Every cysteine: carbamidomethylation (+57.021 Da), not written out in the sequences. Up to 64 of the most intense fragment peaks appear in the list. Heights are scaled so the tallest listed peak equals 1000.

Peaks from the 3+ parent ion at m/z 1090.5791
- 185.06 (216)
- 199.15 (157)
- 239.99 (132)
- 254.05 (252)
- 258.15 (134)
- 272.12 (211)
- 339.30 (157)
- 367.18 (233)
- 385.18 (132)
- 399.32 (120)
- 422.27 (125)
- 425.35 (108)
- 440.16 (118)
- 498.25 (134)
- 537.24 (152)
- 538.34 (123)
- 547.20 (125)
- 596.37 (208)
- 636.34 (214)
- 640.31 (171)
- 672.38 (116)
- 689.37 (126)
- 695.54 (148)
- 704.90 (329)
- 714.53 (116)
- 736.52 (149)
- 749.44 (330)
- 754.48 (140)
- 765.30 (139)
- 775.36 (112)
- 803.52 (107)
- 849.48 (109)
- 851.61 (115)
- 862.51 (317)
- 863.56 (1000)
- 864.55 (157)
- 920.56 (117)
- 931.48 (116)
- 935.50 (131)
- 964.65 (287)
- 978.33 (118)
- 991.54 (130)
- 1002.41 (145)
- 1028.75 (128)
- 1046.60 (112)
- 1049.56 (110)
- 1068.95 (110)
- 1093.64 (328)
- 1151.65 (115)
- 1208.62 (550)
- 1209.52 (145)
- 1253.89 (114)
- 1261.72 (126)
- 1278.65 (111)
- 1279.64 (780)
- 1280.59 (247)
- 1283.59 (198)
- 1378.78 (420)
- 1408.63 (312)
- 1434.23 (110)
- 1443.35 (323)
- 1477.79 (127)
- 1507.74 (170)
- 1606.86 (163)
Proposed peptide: ALSIPPNIDVLLCEQEVVADETPAVQAVLR[Label:13C(6)15N(4)]
Match confidence: 99%
Chemical formula: C137[13C]6H239N33[15N]4O47S
Calculated monoisotopic mass: 3268.7252 Da
Error: -3.0 ppm
Bonds covered: 14 of 29
Protein match: ATP-binding cassette sub-family F member 1 (ABCF1, Q8NE71)
Protein positions: 353-382
Species: Homo sapiens
Neutral mass: 3268.715 Da
Interpreted peaks: 199.15 -> y3²⁺ +VLR[Label:13C(6)15N(4)], 596.37 -> y5 +QA, 695.54 -> y6 +V, 863.56 -> y8 +PA, 964.65 -> y9 +T, 1093.64 -> y10 +E, 1208.62 -> y11 +D, 1279.64 -> y12 +A, 640.31 -> y12²⁺, 1378.78 -> y13 +V, 1477.79 -> y14 +V, 1606.86 -> y15 +E, 1068.95 -> y19²⁺, 1443.35 -> y26²⁺, 272.12 -> b3 +ALS, 385.18 -> b4 +I, 749.44 -> y7-NH3, 1261.72 -> y12-H2O, 1434.23 -> y26-H2O²⁺, 254.05 -> b3-H2O, 367.18 -> b4-H2O, 185.06 -> y1 or b2, 864.55 -> y8 isotope, 1209.52 -> y11 isotope, 1280.59 -> y12 isotope

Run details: Organism(s): Homo sapiens. The sample: strain: HEK293 Flp-In T-REx; material: whole cell lysate; medium: SILAC DMEM high glucose with 10% dialyzed FBS; time: 72 h after siRNA transfection; silac mix: TRABD siRNA versus non-targeting siRNA. Peptides were produced with trypsin as the protease. Mass spectrometer Orbitrap Ascend, fragmentation HCD. Fragment m/z values are accurate only to about 0.5.